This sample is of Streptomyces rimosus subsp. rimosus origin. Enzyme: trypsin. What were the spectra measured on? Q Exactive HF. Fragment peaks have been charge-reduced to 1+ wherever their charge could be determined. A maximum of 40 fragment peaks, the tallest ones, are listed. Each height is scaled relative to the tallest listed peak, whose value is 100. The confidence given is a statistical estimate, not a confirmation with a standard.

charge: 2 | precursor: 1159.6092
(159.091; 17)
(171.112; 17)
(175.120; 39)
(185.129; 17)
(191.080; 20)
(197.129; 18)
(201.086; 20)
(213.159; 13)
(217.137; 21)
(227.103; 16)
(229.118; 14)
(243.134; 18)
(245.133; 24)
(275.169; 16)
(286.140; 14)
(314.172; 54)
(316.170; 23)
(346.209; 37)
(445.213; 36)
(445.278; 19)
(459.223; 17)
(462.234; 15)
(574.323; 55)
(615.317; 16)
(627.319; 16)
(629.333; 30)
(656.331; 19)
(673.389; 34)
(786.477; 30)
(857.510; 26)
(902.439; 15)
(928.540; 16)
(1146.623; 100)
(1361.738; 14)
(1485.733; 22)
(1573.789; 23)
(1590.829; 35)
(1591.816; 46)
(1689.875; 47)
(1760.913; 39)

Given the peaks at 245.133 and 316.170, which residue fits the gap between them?
Gap 71.037: alanine (A), residue mass 71.037.

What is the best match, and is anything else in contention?
MLAELAVNDTNAFAALVEVAQK
Probability: 99%

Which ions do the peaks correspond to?
int. AV = 171.112; int. LA = 185.129; int. AE = 201.086; int. LV = 213.159; a_2 = 217.137; int. VE = 229.118; int. EL = 243.134; b_2 = 245.133; y_2 = 275.169; int. LAE = 314.172; b_3 = 316.170; y_3 = 346.209; b_4 = 445.213; y_4 = 445.278; y_5 = 574.323; b_6 = 629.333; y_6 = 673.389; y_7 = 786.477; y_8 = 857.510; y_9 = 928.540; y_13 = 1361.738; y_15-NH3 = 1573.789; y_15 = 1590.829; y_16 = 1689.875; y_17 = 1760.913

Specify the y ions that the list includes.
y2, y3, y4, y5, y6, y7, y8, y9, y13, y15, y16 and y17.

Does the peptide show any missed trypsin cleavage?
No.

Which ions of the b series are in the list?
b2, b3, b4 and b6.

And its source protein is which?
Large ribosomal subunit protein bL20 (rplT, A0ABY3ZB55), residues 94 to 115.